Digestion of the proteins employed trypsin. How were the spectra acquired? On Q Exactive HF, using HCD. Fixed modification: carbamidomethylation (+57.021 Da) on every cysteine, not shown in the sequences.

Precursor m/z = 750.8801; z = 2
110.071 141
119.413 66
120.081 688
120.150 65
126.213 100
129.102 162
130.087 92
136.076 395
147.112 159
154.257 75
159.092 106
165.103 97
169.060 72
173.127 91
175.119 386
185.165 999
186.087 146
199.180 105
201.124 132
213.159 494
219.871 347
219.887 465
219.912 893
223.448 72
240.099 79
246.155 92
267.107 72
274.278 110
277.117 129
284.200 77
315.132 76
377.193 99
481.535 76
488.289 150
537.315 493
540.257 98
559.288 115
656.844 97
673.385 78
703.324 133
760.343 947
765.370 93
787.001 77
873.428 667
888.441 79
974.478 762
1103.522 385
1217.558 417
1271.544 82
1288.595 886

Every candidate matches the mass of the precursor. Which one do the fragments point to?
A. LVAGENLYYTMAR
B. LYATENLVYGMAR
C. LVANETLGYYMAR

C, i.e. LVANETLGYYMAR.

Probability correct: 99%
Labelled peaks:
  136.076 imm. Y
  175.119 y1
  185.165 a2
  186.087 int. AN
  213.159 b2
  246.155 y2
  284.200 b3
  315.132 int. ANE
  377.193 y3
  540.257 y4
  703.324 y5
  760.343 y6
  873.428 y7
  974.478 y8
  1103.522 y9
  1217.558 y10
  1288.595 y11